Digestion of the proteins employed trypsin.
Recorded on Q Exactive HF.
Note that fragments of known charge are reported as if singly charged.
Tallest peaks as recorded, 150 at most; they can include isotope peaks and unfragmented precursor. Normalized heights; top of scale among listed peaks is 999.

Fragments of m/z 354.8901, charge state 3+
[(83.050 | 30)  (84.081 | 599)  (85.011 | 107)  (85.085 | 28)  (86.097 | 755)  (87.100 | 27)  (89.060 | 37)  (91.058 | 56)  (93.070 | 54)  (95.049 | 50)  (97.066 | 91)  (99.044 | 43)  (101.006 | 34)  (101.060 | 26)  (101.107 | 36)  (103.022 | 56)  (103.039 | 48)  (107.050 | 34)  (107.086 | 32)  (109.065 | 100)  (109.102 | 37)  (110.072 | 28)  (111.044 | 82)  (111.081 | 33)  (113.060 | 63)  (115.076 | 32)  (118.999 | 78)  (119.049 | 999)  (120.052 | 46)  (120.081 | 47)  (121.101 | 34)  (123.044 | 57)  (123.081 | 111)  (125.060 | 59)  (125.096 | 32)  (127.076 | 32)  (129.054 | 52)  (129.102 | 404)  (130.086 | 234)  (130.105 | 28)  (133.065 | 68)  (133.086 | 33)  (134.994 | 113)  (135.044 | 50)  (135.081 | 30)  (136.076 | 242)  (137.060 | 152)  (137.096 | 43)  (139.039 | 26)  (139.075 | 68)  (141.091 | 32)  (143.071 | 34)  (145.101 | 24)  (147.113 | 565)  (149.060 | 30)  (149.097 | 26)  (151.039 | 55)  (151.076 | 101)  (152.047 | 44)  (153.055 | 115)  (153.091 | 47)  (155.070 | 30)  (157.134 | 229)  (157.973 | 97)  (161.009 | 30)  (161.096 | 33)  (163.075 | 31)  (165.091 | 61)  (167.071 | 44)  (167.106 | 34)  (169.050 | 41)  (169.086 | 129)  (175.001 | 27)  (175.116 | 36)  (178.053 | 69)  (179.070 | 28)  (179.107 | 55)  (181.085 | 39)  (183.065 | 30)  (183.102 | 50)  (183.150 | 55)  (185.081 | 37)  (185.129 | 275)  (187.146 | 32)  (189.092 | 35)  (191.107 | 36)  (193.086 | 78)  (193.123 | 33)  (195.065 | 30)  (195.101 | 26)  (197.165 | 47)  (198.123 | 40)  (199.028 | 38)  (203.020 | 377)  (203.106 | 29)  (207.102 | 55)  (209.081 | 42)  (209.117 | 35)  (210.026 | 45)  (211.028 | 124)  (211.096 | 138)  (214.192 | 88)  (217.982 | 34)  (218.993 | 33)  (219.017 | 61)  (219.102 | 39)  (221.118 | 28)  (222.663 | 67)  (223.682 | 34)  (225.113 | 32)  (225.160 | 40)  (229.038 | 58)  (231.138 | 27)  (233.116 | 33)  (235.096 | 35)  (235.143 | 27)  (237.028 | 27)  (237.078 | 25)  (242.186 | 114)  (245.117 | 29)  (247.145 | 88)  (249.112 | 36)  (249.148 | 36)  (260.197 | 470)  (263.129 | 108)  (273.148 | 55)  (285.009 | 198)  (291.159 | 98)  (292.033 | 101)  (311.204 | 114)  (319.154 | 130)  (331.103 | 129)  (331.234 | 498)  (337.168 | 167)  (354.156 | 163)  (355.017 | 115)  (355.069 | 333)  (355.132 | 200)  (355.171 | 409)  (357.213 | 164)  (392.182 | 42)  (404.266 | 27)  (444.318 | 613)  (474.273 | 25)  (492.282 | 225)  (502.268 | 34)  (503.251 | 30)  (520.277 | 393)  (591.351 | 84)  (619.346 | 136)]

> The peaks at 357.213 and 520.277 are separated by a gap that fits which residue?
The difference is 163.064, which corresponds to tyrosine (Y), residue mass 163.063.

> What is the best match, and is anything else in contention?
KLDYVLALK (99%)

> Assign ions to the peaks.
84.081 imm. K-NH3
85.085 imm. K-NH3 iso1
86.097 imm. L/I
87.100 imm. L/I iso1
101.107 a1
129.102 y1-H2O
130.086 y1-NH3
130.105 y1-H2O iso1
136.076 imm. Y
147.113 y1
214.192 a2
222.663 y4++
225.160 b2-NH3
242.186 b2
260.197 y2
331.234 y3
357.213 b3
392.182 int(LDY)
444.318 y4
492.282 a4
502.268 b4-H2O
503.251 b4-NH3
520.277 b4
591.351 a5
619.346 b5